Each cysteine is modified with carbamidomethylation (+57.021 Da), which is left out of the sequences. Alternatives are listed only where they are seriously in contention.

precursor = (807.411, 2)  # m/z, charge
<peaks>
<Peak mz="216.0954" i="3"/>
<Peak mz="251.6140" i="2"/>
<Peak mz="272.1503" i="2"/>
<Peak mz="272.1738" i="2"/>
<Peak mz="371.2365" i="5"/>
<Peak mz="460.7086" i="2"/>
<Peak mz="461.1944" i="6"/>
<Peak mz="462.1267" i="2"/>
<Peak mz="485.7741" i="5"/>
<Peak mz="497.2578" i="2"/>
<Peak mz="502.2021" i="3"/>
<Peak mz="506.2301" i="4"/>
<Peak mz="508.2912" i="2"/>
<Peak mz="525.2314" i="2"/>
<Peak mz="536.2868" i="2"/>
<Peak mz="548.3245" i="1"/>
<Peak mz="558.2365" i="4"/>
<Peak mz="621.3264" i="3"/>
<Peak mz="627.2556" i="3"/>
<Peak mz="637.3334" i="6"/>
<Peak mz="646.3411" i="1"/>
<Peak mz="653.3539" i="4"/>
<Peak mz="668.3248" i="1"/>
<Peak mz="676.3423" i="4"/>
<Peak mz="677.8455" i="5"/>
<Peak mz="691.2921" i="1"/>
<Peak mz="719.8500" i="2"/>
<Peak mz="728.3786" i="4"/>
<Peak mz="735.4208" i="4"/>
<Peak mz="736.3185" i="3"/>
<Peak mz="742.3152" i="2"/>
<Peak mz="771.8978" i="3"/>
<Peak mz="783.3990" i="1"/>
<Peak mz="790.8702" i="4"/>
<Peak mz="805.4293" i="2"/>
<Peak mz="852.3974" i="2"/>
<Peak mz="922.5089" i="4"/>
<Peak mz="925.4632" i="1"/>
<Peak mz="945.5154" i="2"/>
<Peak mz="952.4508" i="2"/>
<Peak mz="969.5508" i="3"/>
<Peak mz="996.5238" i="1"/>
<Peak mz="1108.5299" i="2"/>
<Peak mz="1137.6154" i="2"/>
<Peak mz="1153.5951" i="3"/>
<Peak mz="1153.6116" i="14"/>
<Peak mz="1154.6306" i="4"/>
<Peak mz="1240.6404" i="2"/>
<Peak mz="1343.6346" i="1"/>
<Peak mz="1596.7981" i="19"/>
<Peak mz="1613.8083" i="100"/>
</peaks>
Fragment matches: 272.1738 (y2); 371.2365 (y3); 461.1944 (b5); 508.2912 (y4); 558.2365 (b6); 627.2556 (b7-H2O); 676.3423 (y12-NH3 2+); 719.8500 (y13-NH3 2+); 728.3786 (y13 2+); 735.4208 (y6); 771.8978 (y14 2+); 969.5508 (y8); 1153.6116 (y10); 1240.6404 (y11); 1613.8083 (p)
Proposed peptides:
- ASSQSPSPHVQHVPR: 99%
Mods: none; Calculated mass: 1612.8070 Da; Bond coverage: 10 of 14; Protein: Alpha-N-acetylgalactosaminide alpha-2,6-sialyltransferase 2 (St6galnac2, C0J8I2); Protein positions: 71-85; Observed mass: 1612.807 Da

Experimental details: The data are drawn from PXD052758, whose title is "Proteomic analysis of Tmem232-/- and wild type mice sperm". The material is from Mus musculus. Sample details: material: sperm from caudal epididymis; time: 8 weeks old; multiplexed genotypes: Tmem232 knockout and wild type. enzyme=trypsin. Data acquired on timsTOF Pro. Note that fragments of known charge are reported as if singly charged.